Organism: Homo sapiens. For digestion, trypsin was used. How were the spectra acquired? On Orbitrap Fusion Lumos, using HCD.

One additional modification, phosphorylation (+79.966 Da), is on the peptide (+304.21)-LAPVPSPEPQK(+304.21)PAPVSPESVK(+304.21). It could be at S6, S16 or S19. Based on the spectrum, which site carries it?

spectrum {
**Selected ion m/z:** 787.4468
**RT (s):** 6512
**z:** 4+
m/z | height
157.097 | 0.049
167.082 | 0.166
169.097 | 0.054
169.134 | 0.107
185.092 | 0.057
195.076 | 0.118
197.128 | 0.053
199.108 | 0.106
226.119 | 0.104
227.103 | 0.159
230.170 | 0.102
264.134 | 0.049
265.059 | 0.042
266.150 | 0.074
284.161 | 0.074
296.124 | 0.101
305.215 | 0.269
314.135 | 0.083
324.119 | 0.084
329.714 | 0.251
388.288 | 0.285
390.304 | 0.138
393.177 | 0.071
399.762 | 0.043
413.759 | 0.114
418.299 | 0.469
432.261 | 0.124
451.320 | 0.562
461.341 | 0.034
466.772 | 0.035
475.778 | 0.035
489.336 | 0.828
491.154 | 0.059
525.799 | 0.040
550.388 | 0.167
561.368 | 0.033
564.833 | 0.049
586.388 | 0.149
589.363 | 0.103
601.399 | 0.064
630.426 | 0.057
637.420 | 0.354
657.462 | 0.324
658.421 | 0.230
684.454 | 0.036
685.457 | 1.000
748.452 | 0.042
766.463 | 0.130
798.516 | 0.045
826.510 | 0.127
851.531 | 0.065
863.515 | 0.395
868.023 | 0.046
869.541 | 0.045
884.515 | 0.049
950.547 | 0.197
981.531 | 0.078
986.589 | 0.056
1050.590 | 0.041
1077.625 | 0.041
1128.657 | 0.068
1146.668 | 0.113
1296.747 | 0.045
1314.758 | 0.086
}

For y6+ at 950.547, y8+ at 1146.668 and y10+ at 1314.758, S6 gives a match and placement on S16 gives none. The observation of y3+ at 637.420, y5+ at 863.515 and y6+ at 950.547 is consistent with S6 and inconsistent with S19. It sits on S6: (+304.21)-LAPVPS(+79.97)PEPQK(+304.21)PAPVSPESVK(+304.21).

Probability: 0.99
Assignments: 451.320 is y1+; 550.388 is y2+; 637.420 is y3+; 766.463 is y4+; 863.515 is y5+; 432.261 is y5++; 950.547 is y6+; 475.778 is y6++; 1146.668 is y8+; 1314.758 is y10+; 986.589 is y13++; 418.299 is b1+; 489.336 is b2+; 586.388 is b3+; 685.457 is b4+; 748.452 is y4-H2O+; 466.772 is y6-H2O++; 1128.657 is y8-H2O+; 564.833 is y8-H2O++; 1296.747 is y10-H2O+; 851.531 is b6-H3PO4+; 1077.625 is b8-H3PO4+; 868.023 is b11-H3PO4++; 390.304 is a1+; 461.341 is a2+; 657.462 is a4+; 157.097 is internal SP-CO; 167.082 is internal SP-H2O; 169.097 is internal AP; 169.134 is internal PV-CO; 185.092 is internal SP; 197.128 is internal PV; 199.108 is internal PE-CO; 226.119 is internal PQ; 227.103 is internal PE; 265.059 is internal PS(+79.97); 266.150 is internal PAP; 284.161 is internal PVS; 296.124 is internal SPE-H2O; 314.135 is internal SPE; 491.154 is internal PS(+79.97)PE; 561.368 is internal QK(+304.21); 601.399 is internal K(+304.21)PA; 658.421 is internal PQK(+304.21); 826.510 is internal PQK(+304.21)PA; 884.515 is internal PEPQK(+304.21); 305.215 is whole tag